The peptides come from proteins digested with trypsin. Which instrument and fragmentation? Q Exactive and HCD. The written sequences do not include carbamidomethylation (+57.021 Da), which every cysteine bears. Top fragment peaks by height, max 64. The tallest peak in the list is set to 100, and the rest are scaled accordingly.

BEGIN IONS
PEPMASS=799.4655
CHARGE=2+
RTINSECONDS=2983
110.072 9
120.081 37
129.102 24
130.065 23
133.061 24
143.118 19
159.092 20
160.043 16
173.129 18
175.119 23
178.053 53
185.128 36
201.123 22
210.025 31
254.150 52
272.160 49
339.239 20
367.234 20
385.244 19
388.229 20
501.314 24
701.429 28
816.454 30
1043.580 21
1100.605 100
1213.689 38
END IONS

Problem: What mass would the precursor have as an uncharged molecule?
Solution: Taking the proton mass 1.00728 off the m/z and then multiplying by 2 gives 1596.916 Da.

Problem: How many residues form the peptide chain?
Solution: 15 amino acid residues.

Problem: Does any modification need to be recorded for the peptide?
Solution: Nope.

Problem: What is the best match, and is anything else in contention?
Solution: {"LASLLGNLDSLIVNR": 0.99}

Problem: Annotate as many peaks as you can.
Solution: internal SL-CO at 173.129; y1+ at 175.119; b2+ at 185.128; internal SL at 201.123; b3-H2O+ at 254.150; b3+ at 272.160; b4-H2O+ at 367.234; b4+ at 385.244; y3+ at 388.229; y4+ at 501.314; y6+ at 701.429; y7+ at 816.454; y9+ at 1043.580; y10+ at 1100.605; y11+ at 1213.689

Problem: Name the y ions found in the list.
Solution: y1, y3, y4, y6, y7, y9, y10 and y11.

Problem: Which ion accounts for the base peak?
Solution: The ion observed at m/z 1100.605 is y10+. It represents the last 10 residues (GNLDSLIVNR), charge 1+.

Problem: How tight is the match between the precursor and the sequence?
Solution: The computed m/z is 799.4672; the error is therefore -2.2 ppm.